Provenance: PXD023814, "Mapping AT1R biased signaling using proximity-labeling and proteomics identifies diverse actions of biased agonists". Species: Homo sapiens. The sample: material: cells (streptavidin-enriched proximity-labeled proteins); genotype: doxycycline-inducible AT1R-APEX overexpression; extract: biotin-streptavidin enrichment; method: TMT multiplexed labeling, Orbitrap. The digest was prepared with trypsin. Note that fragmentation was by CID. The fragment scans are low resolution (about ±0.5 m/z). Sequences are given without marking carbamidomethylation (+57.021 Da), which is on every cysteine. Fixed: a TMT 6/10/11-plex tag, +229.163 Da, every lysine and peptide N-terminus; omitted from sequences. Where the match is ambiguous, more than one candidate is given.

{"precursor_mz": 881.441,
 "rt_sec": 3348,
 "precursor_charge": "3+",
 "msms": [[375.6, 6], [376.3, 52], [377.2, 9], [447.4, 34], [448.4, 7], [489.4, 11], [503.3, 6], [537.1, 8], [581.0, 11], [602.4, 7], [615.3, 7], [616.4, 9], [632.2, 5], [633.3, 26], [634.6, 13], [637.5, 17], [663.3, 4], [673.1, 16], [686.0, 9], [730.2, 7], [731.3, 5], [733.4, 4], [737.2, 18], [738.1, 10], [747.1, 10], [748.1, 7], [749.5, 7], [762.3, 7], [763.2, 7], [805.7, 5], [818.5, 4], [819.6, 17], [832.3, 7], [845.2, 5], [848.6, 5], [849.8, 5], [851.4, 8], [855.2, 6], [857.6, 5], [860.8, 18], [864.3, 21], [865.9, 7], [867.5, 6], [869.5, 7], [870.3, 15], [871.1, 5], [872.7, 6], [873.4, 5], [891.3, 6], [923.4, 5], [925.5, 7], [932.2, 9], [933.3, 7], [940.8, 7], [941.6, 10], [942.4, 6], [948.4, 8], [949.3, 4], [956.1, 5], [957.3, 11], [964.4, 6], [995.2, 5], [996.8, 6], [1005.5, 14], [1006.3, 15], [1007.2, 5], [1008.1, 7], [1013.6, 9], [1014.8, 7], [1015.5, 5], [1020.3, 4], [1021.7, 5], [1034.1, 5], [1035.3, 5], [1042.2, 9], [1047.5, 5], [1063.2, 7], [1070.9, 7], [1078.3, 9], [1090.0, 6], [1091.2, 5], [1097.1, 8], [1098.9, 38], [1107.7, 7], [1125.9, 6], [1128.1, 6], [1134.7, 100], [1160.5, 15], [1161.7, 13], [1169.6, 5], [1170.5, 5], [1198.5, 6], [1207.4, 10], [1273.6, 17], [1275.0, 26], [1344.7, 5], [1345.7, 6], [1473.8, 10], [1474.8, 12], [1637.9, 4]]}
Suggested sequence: VCDNTLDIIAEYDEEWAK
Confidence: 99%
Competing matches: none close
Modified residues: only the fixed ones | Organism: Homo sapiens | Residues the ladder does not order: V1-C2, N4-D7, D13-E15
Annotation: 376.3 -> y1+ | 447.4 -> y2+ | 633.3 -> y3+ | 1006.3 -> y6+ | 1169.6 -> y7+ | 1020.3 -> y15++ | 489.4 -> b2+ | 1047.5 -> b7+ | 1160.5 -> b8+ | 581.0 -> b8++ | 1273.6 -> b9+ | 637.5 -> b9++ | 1344.7 -> b10+ | 673.1 -> b10++ | 1473.8 -> b11+ | 737.2 -> b11++ | 1005.5 -> b15++ | 1098.9 -> b16++ | 616.4 -> y3-NH3+ | 873.4 -> y5-H2O+ | 932.2 -> b14-H2O++ or b6+ | 377.2 -> y1+ 13C | 448.4 -> y2+ 13C | 1007.2 -> y6+ 13C | 1161.7 -> b8+ 13C | 1170.5 -> y7+ 13C